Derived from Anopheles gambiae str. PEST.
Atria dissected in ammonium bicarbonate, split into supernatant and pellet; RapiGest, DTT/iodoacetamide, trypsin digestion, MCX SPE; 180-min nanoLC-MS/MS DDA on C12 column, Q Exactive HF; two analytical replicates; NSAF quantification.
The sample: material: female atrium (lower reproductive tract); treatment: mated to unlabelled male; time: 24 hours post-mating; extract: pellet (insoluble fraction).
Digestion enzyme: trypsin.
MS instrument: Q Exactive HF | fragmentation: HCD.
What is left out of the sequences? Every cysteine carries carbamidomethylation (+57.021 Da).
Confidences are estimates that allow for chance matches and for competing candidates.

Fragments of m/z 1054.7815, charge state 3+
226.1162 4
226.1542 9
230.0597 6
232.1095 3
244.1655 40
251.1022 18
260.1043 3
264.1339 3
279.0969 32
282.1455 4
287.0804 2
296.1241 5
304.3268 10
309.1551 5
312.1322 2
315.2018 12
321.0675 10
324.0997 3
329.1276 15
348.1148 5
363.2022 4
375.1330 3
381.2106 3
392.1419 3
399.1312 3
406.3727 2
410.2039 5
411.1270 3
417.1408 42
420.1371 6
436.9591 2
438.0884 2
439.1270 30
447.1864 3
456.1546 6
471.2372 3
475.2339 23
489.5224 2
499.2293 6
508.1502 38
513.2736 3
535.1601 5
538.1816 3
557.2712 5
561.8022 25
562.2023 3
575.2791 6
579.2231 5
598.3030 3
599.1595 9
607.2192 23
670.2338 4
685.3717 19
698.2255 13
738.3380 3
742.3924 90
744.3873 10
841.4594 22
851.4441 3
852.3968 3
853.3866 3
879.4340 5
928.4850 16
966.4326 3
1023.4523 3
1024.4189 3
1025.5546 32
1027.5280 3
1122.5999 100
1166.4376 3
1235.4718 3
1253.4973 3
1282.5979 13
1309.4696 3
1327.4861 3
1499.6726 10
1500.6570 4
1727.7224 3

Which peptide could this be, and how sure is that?
1. DYCCVPAGTTFYNNGCCPPSVGPICAPK: high

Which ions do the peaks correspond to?
y11 1122.60
y7 742.39
y2 244.17
y10 1025.55
b2 279.10
b3 439.13
y11(2+) 561.80
y4 475.23
y8 841.46
y6 685.37
a2 251.10
y9 928.49
int. CAP 329.13
y24(2+) 1282.60
b5 698.23
y3 315.20
y14 1499.67
int. CC 321.07
y2-H2O 226.15
b4 599.16
int. PAGTTF 575.28
int. CCV 420.14
int. PPS 282.15
a5 670.23
int. YC 324.10
int. CV-CO 232.11
y10(2+) 513.27
int. PPS-H2O 264.13
a3 411.13
int. CV 260.10
int. PPSV 381.21